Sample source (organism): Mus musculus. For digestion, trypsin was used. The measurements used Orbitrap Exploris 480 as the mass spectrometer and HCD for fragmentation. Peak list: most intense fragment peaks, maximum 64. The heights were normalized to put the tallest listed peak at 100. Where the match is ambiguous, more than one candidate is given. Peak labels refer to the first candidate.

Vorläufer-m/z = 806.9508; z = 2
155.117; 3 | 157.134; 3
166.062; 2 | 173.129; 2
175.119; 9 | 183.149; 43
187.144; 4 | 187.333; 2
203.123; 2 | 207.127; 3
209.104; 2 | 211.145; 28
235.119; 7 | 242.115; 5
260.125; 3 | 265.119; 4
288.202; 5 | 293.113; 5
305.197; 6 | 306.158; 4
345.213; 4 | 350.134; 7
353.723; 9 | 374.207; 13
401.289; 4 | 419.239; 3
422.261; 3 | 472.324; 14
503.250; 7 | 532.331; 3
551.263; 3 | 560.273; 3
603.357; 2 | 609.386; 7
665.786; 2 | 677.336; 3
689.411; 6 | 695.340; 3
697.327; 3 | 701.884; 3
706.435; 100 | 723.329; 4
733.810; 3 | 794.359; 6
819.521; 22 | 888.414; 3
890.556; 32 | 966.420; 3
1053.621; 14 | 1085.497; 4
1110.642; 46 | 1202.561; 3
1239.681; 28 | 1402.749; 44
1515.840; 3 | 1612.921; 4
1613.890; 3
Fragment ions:
m/z 175.119: y1
m/z 288.202: y2
m/z 401.289: y3
m/z 472.324: y4
m/z 609.386: y5
m/z 706.435: y6
m/z 819.521: y7
m/z 890.556: y8
m/z 1053.621: y9
m/z 1110.642: y10
m/z 1239.681: y11
m/z 1402.749: y12
m/z 701.884: y12++
m/z 1515.840: y13
m/z 211.145: b2
m/z 374.207: b3
m/z 503.250: b4
m/z 560.273: b5
m/z 723.329: b6
m/z 689.411: y6-NH3
m/z 183.149: a2
m/z 695.340: a6
m/z 209.104: int HA
m/z 235.119: int PH
m/z 265.119: int YE-CO
m/z 293.113: int YE
m/z 306.158: int PHA
m/z 350.134: int YEG
m/z 419.239: int ALPH
Possible peptides:
1. PIYEGYALPHAILR - 90%
Elemental formula: C77H117N19O19 | Precursor mass error: +6.0 ppm | Intensity explained: 83% | Backbone bonds with an ion: 13 of 13 | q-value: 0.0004 | Termini: one end was not made by the enzyme | Order taken from the database: none